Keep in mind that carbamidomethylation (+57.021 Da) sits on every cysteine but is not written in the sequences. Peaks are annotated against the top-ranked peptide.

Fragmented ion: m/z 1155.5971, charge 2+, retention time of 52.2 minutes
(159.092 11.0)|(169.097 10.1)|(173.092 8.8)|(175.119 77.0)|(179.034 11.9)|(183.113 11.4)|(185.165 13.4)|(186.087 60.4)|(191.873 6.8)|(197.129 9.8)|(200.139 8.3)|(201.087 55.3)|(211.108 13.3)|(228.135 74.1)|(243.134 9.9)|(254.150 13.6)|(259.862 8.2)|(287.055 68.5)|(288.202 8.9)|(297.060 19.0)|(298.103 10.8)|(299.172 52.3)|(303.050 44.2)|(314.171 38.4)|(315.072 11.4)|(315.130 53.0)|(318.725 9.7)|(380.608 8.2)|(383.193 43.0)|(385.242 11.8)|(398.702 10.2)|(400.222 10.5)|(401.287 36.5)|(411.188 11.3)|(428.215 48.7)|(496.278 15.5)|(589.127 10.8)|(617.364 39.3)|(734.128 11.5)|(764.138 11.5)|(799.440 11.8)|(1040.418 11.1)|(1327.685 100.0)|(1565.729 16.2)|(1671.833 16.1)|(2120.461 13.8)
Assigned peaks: 175.119 [y1 +R], 288.202 [y2 +L], 401.287 [y3 +L], 617.364 [y5 +TD], 1327.685 [y11], 228.135 [b2 +LN], 299.172 [b3 +A], 428.215 [b4 +E], 211.108 [b2-NH3], 411.188 [b4-NH3], 200.139 [a2], 400.222 [a4], 173.092 [int AE-CO], 186.087 [int NA], 201.087 [int AE], 243.134 [int EL], 314.171 [int AEL], 315.130 [int NAE]
Peptide candidates:
- LNAELVDLDPLQQEDTDLLR - 90%
Explained intensity: 61%
Cleavages seen: 8 of 19
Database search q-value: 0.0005
Precursor neutral mass: 2309.180 Da
Order not fixed by the main ion series: L1-N2, L5-D9, P10-D15, T16-D17

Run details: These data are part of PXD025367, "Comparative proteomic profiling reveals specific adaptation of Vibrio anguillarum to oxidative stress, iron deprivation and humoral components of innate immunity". The sample originates from Vibrio anguillarum. Digestion of the proteins employed trypsin. Instrument: Q Exactive; fragmentation: HCD.